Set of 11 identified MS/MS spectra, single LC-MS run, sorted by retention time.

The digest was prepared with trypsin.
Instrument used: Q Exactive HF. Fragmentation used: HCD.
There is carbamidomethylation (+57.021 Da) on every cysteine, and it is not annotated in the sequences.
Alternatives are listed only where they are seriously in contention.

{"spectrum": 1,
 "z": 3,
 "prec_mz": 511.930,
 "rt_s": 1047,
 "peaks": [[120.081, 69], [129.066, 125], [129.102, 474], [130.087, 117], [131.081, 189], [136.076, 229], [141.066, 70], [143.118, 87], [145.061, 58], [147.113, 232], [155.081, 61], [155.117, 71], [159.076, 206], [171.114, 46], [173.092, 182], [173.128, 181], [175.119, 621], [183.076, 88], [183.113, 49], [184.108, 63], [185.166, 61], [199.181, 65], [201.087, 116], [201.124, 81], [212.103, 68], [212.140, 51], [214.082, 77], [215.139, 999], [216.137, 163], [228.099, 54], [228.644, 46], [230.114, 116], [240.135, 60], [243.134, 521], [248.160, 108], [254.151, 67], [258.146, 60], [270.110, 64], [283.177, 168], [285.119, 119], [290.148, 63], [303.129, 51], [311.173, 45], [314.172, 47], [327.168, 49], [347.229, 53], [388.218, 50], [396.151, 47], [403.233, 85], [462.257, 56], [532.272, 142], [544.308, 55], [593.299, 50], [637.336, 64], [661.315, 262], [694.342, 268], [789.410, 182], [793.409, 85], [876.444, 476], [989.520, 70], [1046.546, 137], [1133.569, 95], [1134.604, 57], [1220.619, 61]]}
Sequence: IEASSGLSKEEIDR
Confidence: 0.99
Labelled peaks:
- int(AS-28), 131.081
- int(AS-18), 141.066
- int(GL-28), 143.118
- int(SG), 145.061
- int(AS), 159.076
- int(GL), 171.114
- int(EA-28), 173.092
- int(LS-28), 173.128
- y1, 175.119
- int(EA-18), 183.076
- int(LS-18), 183.113
- int(EA), 201.087
- int(LS), 201.124
- a2, 215.139
- int(KE-18), 240.135
- b2, 243.134
- int(KE), 258.146
- y2, 290.148
- int(ASSG), 303.129
- b3, 314.172
- y3, 403.233
- y4, 532.272
- y5, 661.315
- y6, 789.410
- y7, 876.444
- y8, 989.520
- y9, 1046.546
- y10, 1133.569
- y11, 1220.619

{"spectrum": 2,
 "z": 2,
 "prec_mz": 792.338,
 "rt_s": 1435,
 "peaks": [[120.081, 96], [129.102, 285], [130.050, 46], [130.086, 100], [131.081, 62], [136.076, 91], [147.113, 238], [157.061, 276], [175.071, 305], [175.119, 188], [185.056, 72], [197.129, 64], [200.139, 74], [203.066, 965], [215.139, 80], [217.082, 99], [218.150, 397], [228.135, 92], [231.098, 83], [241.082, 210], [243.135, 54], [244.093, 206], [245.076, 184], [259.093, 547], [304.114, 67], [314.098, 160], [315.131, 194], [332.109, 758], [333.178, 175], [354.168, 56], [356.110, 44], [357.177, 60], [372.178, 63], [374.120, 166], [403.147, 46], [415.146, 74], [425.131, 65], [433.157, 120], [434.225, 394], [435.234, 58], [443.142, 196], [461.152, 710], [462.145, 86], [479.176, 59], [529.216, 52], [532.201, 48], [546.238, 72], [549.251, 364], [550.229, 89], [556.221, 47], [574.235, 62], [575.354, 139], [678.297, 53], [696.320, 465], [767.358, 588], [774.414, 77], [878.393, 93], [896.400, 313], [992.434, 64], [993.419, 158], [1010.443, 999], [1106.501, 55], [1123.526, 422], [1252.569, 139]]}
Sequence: SDEEINEAFDTDAK
Confidence: 0.99
Labelled peaks:
- immonium F, 120.081
- y1-18, 129.102
- y1-17, 130.086
- y1, 147.113
- a2, 175.071
- b2-18, 185.056
- y2-18, 200.139
- b2, 203.066
- int(EI-28), 215.139
- int(DT), 217.082
- y2, 218.150
- int(IN), 228.135
- int(EE-28), 231.098
- int(EE-18), 241.082
- int(EI), 243.135
- int(NE), 244.093
- int(DE), 245.076
- int(EE), 259.093
- a3, 304.114
- b3-18, 314.098
- int(NEA), 315.131
- b3, 332.109
- y3, 333.178
- int(EEI-18), 354.168
- int(DEE-18), 356.110
- int(EIN), 357.177
- int(EEI), 372.178
- int(DEE), 374.120
- int(DTDA), 403.147
- a4, 433.157
- y4, 434.225
- b4-18, 443.142
- b4, 461.152
- int(FDTD), 479.176
- a5, 546.238
- y5, 549.251
- b5-18, 556.221
- b5, 574.235
- y6, 696.320
- y7, 767.358
- y8-18, 878.393
- y8, 896.400
- y9-18, 992.434
- y9-17, 993.419
- y9, 1010.443
- y10-17, 1106.501
- y10, 1123.526
- y11, 1252.569

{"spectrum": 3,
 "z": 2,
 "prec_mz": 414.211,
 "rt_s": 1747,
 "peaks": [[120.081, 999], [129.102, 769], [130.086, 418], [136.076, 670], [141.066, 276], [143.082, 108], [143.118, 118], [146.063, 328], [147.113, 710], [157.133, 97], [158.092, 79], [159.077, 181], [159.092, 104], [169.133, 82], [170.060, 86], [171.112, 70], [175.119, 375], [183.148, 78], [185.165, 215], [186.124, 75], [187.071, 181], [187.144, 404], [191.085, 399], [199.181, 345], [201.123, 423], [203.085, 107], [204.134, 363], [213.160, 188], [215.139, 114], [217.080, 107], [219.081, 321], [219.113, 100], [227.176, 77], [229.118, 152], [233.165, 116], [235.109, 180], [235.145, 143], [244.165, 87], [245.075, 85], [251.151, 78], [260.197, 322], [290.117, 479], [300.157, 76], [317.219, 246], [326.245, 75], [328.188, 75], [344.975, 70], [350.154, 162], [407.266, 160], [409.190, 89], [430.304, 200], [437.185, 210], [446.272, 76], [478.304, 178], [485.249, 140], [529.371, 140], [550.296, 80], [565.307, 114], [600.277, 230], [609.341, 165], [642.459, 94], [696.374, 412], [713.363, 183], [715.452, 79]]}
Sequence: MSMAFIK
Confidence: 0.99
Labelled peaks:
- immonium F, 120.081
- y1-18, 129.102
- y1-17, 130.086
- y1, 147.113
- a2, 191.085
- b2, 219.081
- y2, 260.197
- int(SMA), 290.117
- int(MAF), 350.154
- y3, 407.266
- int(SMAF), 437.185
- y4, 478.304
- y5, 609.341
- y6, 696.374

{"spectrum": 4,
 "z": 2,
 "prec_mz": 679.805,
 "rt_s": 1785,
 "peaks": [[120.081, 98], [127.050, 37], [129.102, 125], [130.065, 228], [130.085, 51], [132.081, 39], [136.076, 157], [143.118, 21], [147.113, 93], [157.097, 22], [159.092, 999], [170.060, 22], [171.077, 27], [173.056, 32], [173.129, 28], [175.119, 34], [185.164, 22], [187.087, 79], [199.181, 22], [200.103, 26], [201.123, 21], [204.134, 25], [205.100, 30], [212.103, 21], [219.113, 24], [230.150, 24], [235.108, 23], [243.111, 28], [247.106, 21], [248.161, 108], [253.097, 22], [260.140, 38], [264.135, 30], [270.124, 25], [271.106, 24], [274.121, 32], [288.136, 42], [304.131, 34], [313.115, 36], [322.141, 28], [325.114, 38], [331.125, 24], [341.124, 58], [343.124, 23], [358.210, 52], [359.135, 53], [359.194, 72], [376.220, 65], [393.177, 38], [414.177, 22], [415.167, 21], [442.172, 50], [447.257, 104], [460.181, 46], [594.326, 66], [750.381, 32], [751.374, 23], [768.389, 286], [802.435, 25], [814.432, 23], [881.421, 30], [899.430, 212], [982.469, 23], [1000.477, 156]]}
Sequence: GDWTMSSFAQTK
Confidence: 0.99
Labelled peaks:
- immonium F, 120.081
- y1-18, 129.102
- y1-17, 130.085
- y1, 147.113
- immonium W, 159.092
- b2, 173.056
- int(AQ), 200.103
- int(FA), 219.113
- y2-18, 230.150
- int(SF), 235.108
- y2, 248.161
- int(WT-28), 260.140
- int(WT-18), 270.124
- int(WT), 288.136
- int(SSF-18), 304.131
- int(SSF), 322.141
- b3-18, 341.124
- y3-18, 358.210
- b3, 359.135
- y3-17, 359.194
- y3, 376.220
- int(SSFA), 393.177
- b4-18, 442.172
- y4, 447.257
- b4, 460.181
- y5, 594.326
- y7-18, 750.381
- y7, 768.389
- y8-18, 881.421
- y8, 899.430
- y9-18, 982.469
- y9, 1000.477

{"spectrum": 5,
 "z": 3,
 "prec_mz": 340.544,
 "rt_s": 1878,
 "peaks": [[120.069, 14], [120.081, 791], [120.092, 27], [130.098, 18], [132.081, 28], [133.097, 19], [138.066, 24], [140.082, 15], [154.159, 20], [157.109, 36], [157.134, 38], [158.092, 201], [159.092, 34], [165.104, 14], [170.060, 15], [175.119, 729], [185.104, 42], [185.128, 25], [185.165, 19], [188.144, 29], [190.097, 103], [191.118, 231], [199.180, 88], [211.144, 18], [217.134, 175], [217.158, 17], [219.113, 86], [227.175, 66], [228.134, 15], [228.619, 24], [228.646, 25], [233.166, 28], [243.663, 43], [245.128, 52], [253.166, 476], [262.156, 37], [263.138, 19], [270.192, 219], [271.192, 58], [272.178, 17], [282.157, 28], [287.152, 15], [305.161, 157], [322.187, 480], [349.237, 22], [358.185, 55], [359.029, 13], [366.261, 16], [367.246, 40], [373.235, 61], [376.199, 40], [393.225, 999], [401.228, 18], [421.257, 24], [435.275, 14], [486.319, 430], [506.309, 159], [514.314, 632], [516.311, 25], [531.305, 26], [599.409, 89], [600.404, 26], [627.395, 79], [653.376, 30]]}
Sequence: LRPFLAFR
Confidence: 0.99
Labelled peaks:
- immonium F, 120.081
- y1-18, 157.109
- int(LA-28), 157.134
- y1-17, 158.092
- y1, 175.119
- int(LA), 185.128
- int(AF-28), 191.118
- int(PF-28), 217.134
- int(AF), 219.113
- int(PF), 245.128
- b2-17, 253.166
- b2, 270.192
- y2-17, 305.161
- y2, 322.187
- b3-18, 349.237
- b3, 367.246
- y3-17, 376.199
- y3, 393.225
- int(RPF), 401.228
- a4, 486.319
- y4, 506.309
- b4, 514.314
- b5, 627.395
- y5, 653.376

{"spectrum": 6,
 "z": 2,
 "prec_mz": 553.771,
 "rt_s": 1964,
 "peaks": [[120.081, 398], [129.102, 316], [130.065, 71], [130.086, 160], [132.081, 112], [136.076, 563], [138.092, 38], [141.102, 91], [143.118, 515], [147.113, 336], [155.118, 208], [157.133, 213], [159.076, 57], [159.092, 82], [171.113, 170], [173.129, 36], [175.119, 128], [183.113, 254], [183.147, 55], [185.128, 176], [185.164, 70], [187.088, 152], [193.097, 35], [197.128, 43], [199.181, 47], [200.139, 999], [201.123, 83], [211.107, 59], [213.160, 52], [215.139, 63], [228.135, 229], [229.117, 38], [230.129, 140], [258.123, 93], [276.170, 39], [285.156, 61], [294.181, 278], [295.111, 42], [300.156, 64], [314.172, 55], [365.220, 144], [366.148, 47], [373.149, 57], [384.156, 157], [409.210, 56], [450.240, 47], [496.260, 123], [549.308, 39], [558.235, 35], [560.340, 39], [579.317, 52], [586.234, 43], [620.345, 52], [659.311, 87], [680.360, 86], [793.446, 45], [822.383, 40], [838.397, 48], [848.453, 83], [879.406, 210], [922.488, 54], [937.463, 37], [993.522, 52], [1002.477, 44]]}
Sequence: NLGYYMAFK
Confidence: 0.99
Labelled peaks:
- immonium F, 120.081
- y1-18, 129.102
- y1-17, 130.086
- immonium Y, 136.076
- int(LG-28), 143.118
- y1, 147.113
- int(LG), 171.113
- a2, 200.139
- b2-17, 211.107
- b2, 228.135
- y2-18, 276.170
- b3, 285.156
- y2, 294.181
- int(YM), 295.111
- y3, 365.220
- int(YMA), 366.148
- int(GYY), 384.156
- y4, 496.260
- y6, 822.383
- y7, 879.406

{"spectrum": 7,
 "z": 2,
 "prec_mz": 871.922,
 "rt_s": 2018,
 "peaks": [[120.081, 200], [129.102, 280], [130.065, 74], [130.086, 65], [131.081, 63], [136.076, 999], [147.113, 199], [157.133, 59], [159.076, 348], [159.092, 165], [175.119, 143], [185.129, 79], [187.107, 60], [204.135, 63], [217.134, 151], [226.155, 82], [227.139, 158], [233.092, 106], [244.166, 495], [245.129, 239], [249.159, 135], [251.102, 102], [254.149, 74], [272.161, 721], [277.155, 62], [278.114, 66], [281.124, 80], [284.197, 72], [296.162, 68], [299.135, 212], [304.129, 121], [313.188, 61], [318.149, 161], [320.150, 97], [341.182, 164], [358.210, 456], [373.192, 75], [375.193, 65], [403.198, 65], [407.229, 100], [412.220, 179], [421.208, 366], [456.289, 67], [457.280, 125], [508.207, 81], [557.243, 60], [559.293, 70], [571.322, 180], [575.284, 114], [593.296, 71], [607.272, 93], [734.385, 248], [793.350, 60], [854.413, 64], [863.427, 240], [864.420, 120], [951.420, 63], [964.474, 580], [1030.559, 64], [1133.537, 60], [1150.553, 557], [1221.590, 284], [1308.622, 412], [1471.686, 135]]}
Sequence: TGLYSAWTEYNVNPK
Confidence: 0.99
Labelled peaks:
- y1-18, 129.102
- y1-17, 130.086
- a2, 131.081
- immonium Y, 136.076
- y1, 147.113
- b2, 159.076
- immonium W, 159.092
- y2-18, 226.155
- y2-17, 227.139
- int(YS-18), 233.092
- y2, 244.166
- int(LY-28), 249.159
- int(YS), 251.102
- b3-18, 254.149
- b3, 272.161
- int(LY), 277.155
- int(YN), 278.114
- y3-17, 341.182
- y3, 358.210
- int(GLYS), 421.208
- y4, 457.280
- int(TEYN), 508.207
- y5, 571.322
- b6-18, 575.284
- b6, 593.296
- y6, 734.385
- y7, 863.427
- y8, 964.474
- y9-17, 1133.537
- y9, 1150.553
- y10, 1221.590
- y11, 1308.622
- y12, 1471.686

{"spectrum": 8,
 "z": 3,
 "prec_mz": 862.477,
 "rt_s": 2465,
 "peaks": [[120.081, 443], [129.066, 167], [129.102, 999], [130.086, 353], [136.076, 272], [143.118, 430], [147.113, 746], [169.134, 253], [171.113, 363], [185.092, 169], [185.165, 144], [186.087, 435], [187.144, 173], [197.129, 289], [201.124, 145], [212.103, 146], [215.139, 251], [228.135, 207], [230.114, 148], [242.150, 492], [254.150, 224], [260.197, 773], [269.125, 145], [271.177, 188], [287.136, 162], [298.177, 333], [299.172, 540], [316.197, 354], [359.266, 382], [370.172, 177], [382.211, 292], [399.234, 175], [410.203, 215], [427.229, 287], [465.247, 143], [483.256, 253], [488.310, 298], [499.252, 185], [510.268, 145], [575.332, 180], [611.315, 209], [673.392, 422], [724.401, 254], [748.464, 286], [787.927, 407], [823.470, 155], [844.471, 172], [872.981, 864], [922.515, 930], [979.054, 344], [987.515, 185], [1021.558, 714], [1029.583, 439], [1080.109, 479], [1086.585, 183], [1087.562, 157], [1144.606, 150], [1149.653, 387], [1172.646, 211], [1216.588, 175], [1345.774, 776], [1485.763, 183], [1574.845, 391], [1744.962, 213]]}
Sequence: AGLGQTTIVGIGGDPVKGTDFIEVLK
Confidence: 0.99
Labelled peaks:
- immonium F, 120.081
- b2, 129.066
- y1-18, 129.102
- y1-17, 130.086
- int(GL-28), 143.118
- y1, 147.113
- int(PV-28), 169.134
- int(GL), 171.113
- int(GQ), 186.087
- int(TI-28), 187.144
- int(PV), 197.129
- int(QT-18), 212.103
- int(TI), 215.139
- int(GLG), 228.135
- int(QT), 230.114
- b3, 242.150
- y2, 260.197
- int(GQT-18), 269.125
- a4, 271.177
- int(GQT), 287.136
- b4, 299.172
- y3, 359.266
- a5, 399.234
- b5-17, 410.203
- b5, 427.229
- y4, 488.310
- b6-18, 510.268
- y10^2, 575.332
- b7-18, 611.315
- y12^2, 673.392
- b8-18, 724.401
- y6, 748.464
- y15^2, 787.927
- b9-18, 823.470
- y16^2, 844.471
- y17^2, 872.981
- y18^2, 922.515
- y19^2, 979.054
- y9, 1021.558
- y20^2, 1029.583
- y21^2, 1080.109
- y10, 1149.653
- y23^2, 1172.646
- y12, 1345.774
- y15, 1574.845
- y17, 1744.962

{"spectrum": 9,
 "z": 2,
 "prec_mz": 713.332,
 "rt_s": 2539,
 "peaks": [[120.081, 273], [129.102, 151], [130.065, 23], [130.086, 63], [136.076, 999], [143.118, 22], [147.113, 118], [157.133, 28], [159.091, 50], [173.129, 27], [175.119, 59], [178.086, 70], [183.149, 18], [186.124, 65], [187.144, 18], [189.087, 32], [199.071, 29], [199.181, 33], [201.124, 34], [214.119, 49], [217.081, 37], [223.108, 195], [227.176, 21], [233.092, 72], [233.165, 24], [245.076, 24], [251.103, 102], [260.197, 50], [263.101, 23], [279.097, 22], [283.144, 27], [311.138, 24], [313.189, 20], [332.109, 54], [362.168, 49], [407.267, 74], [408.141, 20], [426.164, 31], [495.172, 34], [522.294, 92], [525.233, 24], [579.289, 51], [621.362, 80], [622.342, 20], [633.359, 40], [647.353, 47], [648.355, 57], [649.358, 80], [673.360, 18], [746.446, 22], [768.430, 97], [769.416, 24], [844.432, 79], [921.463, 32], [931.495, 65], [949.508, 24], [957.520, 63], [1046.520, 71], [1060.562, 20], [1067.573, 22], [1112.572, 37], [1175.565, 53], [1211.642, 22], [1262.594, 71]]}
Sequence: YSEDYFVDFLK
Confidence: 0.99
Labelled peaks:
- immonium F, 120.081
- y1-18, 129.102
- y1-17, 130.086
- immonium Y, 136.076
- y1, 147.113
- int(SE-28), 189.087
- int(SE-18), 199.071
- int(SE), 217.081
- a2, 223.108
- b2-18, 233.092
- int(ED), 245.076
- b2, 251.103
- y2, 260.197
- int(DF), 263.101
- int(DY), 279.097
- int(YF-28), 283.144
- int(YF), 311.138
- int(SED), 332.109
- y3, 407.267
- int(EDY), 408.141
- int(DYF), 426.164
- b4, 495.172
- y4, 522.294
- int(DYFV), 525.233
- y5, 621.362
- y6, 768.430
- y7, 931.495
- y8, 1046.520
- y9, 1175.565
- y10, 1262.594

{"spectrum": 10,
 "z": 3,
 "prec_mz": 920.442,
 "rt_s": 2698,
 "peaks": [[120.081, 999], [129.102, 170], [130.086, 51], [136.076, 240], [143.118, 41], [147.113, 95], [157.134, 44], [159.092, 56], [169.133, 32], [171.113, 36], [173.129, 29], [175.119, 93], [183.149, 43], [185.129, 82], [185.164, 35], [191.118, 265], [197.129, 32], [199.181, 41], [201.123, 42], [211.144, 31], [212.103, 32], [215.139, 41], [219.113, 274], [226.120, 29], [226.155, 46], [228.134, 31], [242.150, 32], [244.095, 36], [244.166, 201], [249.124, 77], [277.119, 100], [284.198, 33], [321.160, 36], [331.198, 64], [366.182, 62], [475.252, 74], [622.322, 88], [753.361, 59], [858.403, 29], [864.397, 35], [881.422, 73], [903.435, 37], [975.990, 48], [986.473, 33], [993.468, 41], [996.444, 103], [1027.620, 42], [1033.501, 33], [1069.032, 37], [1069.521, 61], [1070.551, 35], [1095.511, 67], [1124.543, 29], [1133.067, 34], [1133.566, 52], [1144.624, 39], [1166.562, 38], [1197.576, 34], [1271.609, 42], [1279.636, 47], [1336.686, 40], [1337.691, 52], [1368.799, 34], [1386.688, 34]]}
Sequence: FAFEQADGVRPFDLAVDQMFGSSPK
Confidence: 0.99
Labelled peaks:
- immonium F, 120.081
- y1-18, 129.102
- y1-17, 130.086
- int(AV-28), 143.118
- y1, 147.113
- int(LA-28), 157.134
- int(AV), 171.113
- int(LA), 185.129
- a2, 191.118
- b2, 219.113
- y2-18, 226.155
- int(DQ), 244.095
- y2, 244.166
- int(FE-28), 249.124
- int(FE), 277.119
- int(LAV), 284.198
- y3, 331.198
- b3, 366.182
- y5, 475.252
- y6, 622.322
- y7, 753.361
- y8-17, 864.397
- y8, 881.422
- y18^2, 975.990
- y9, 996.444
- y19^2, 1033.501
- y20^2, 1069.032
- y10, 1095.511
- y21-17^2, 1124.543
- y11, 1166.562
- y22^2, 1197.576
- y12, 1279.636

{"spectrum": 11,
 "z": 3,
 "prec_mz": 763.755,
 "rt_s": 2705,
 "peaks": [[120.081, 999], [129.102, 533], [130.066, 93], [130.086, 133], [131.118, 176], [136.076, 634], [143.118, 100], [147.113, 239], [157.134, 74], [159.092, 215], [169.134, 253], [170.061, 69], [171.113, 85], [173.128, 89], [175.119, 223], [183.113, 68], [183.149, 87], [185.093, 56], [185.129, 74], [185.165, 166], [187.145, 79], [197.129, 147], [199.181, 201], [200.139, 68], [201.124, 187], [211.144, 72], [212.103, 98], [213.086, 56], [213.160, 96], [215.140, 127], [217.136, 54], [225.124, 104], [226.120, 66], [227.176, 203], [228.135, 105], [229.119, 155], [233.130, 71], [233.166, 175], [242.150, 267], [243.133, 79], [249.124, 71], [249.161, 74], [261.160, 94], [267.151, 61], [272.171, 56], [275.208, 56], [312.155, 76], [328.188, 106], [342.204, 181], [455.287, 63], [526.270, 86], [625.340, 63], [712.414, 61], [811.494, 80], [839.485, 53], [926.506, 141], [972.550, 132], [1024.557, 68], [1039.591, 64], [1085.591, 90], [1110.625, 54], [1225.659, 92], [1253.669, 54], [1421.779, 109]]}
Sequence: LDILLNGEPVDALSTIVHVDR
Confidence: 0.99
Labelled peaks:
- y1, 175.119
- a2, 201.124
- b2, 229.119
- b3, 342.204
- b4, 455.287
- y4, 526.270
- y5, 625.340
- y7, 839.485
- y8, 926.506
- y9, 1039.591
- y10, 1110.625
- y11, 1225.659
- y13, 1421.779